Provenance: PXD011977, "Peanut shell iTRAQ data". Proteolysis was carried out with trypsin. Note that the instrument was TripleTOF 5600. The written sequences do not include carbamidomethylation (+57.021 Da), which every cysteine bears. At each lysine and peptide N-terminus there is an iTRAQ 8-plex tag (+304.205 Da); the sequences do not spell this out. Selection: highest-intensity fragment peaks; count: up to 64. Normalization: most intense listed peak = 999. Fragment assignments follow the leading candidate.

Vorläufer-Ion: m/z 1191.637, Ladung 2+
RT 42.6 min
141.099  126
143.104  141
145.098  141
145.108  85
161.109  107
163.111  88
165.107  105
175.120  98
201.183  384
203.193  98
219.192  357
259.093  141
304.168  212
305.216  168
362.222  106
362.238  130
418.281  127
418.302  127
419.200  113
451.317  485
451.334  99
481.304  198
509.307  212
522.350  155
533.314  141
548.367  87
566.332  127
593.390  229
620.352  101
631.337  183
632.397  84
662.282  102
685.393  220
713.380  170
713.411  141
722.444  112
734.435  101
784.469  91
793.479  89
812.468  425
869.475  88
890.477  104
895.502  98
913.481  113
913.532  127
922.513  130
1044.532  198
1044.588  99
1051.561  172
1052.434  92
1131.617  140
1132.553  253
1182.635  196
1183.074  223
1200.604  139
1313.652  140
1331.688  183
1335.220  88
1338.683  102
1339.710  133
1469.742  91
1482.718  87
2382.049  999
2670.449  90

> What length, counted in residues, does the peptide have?
Peptide length = 17 residues.

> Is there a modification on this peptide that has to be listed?
Negative.

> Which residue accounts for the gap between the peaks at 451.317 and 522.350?
Observed difference: 71.033. Matching residue: alanine (A). Residue mass: 71.037.

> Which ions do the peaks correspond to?
y1 +K = 451.317, y2 +A = 522.350, y3 +A = 593.390, y4 +E = 722.444, y5 +A = 793.479, y6 +E = 922.513, y7 +E = 1051.561, y10 +SSI = 1338.683, y11 +M = 1469.742, b1 +G = 362.238, b2 +F = 509.307, b3 +G = 566.332, b4 +F = 713.380, b5 +V = 812.468, b7 +TM = 1044.532, b10 +SSI = 1331.688, b6-H2O = 895.502, b9-H2O = 1200.604, a2 = 481.304, a4 = 685.393, a5 = 784.469, parent-H2O²⁺ = 1182.635

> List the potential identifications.
GFGFVTMSSIEEAEAAK - very strong, 99%

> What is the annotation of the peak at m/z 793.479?
For m/z 793.479, the assignment is y5: the last 5 residues (AEAAK), charge 1+.